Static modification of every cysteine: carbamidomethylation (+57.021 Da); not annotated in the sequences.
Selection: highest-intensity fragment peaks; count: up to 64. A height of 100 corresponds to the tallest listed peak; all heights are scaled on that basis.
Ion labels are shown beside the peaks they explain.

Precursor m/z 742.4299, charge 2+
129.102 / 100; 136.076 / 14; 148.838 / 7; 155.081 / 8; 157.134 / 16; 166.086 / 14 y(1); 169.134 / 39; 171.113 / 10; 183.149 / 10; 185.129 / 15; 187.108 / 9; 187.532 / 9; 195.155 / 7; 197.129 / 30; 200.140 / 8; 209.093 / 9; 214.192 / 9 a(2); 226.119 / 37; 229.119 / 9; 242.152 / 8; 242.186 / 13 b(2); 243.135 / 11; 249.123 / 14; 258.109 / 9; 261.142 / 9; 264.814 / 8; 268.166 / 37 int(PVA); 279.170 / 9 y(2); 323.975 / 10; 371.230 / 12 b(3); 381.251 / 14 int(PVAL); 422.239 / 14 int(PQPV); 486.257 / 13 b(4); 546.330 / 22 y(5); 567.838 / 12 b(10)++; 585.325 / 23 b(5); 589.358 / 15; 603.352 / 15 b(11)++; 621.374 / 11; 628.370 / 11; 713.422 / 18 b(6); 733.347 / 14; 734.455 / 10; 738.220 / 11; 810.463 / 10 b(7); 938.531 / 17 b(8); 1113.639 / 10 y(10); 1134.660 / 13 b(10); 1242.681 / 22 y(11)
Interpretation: KIEDVKPQPVALF (99%)
Modified residues: none
Calculated mass: 1482.8446 Da
Bonds covered: 10 of 12
Organism: Caenorhabditis elegans
Precursor neutral mass: 1482.845 Da

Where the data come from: Species sampled: Caenorhabditis elegans. Recorded for this sample: strain: syp-4::ha(ie29); gfp::cosa-1(meIs8); genotype: HA-tagged SYP-4, GFP-tagged COSA-1; material: meiotic nuclei from germline; time: young adult (48 hours after L1); medium: peptone-enriched nematode growth medium with E. coli OP50; treatment: bait: anti-HA antibody (SYP-4::HA); extract: anti-HA immunoprecipitation, in-gel digestion. The protein sample was treated with chymotrypsin for digestion.